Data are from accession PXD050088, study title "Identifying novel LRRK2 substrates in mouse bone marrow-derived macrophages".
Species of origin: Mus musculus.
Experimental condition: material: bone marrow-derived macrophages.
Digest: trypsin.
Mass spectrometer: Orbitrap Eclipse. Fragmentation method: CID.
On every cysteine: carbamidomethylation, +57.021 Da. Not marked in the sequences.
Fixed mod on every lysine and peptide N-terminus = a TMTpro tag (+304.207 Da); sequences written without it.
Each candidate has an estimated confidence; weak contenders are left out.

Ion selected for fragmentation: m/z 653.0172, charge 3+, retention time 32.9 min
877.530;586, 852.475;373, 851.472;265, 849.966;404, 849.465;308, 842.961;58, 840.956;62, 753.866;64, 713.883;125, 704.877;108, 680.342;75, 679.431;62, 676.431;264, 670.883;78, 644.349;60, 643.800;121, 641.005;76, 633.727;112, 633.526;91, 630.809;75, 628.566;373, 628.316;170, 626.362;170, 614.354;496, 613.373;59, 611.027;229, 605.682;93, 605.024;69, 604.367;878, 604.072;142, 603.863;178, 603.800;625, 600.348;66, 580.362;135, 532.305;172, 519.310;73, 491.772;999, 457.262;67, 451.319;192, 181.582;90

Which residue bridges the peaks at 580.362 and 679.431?
The residue mass of valine (V) is 99.068, which matches the gap of 99.069.

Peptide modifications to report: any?
Yes, it carries phosphorylation on S6.

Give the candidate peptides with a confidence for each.
VDRTHS(+79.97)PTVEK (secure, 99%)

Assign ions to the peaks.
- 451.319: y1
- 457.262: b5++
- 491.772: b6-H3PO4++
- 519.310: b2
- 580.362: y2
- 630.809: b8-H2O++
- 670.883: y9-H3PO4++
- 679.431: y3
- 680.342: b9-H2O++
- 704.877: b10-H3PO4++
- 753.866: b10++
- 877.530: y5

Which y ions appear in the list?
y1, y2, y3 and y5.

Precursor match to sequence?
Against the calculated m/z of 653.0182, the error is -1.5 ppm.

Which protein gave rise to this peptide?
Zinc finger FYVE domain-containing protein 16 (Zfyve16, Q80U44), residues 901 to 911.